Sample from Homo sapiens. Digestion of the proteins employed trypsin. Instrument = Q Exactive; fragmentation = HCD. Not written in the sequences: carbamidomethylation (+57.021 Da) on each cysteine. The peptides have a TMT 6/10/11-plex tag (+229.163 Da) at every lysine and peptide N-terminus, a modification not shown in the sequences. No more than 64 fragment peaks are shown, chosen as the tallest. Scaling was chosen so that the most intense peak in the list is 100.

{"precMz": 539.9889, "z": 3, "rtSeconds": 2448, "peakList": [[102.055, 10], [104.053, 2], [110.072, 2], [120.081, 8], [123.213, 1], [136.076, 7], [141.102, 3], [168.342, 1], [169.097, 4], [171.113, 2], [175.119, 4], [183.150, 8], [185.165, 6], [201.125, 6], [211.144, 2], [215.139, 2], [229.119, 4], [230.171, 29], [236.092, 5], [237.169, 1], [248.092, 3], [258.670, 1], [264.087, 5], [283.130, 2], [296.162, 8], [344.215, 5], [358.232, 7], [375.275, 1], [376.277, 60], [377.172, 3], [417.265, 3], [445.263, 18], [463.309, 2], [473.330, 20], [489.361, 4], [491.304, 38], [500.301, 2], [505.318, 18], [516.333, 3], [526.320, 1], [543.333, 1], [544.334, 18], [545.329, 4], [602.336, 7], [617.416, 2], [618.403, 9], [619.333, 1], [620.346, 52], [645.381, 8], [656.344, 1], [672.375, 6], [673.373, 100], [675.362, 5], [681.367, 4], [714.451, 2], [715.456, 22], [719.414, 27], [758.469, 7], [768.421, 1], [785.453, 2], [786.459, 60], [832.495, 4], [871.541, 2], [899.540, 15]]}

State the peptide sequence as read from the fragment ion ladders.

Precursor: m/z 539.9889; charge: 3+; neutral mass: 1616.945 Da.

Reading the y ions from the C-terminus, with water plus a proton (19.018) as the start:
y1 376.277: +357.259 = K(+229.16)
y2 491.304: +115.027 = D
y3 620.346: +129.042 = E
y4 719.414: +99.068 = V
y5 832.495: +113.081 = L/I
Beyond the last y ion, up to the whole peptide (MH+): 785.46 = a gap of unknown composition

The b series goes from the N-terminus, and its starting value is a proton (1.007):
b1 344.215: +343.208 = N with the terminal +229.16
b2 445.263: +101.048 = T
b3 544.334: +99.071 = V
b4 673.373: +129.039 = E
b5 786.459: +113.086 = L/I
b6 899.540: +113.081 = L/I

The matched peptide reads NTVELLVEDK and has a calculated mass of 1616.939 Da. Note that the steps do not separate L from I.

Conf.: 99%
Interpreted peaks:
ion	m/z
y1 +K	376.277
y2 +D	491.304
y3 +E	620.346
y4 +V	719.414
y5 +L	832.495
b1 +N	344.215
b2 +T	445.263
b3 +V	544.334
b4 +E	673.373
b5 +L	786.459
b6 +L	899.540
y3-H2O	602.336
b3-H2O	526.320
b4-NH3	656.344
a2	417.265
a3	516.333
a4	645.381
int TV	201.125
int VE	229.119
imm(E)	102.055
intact tag	230.171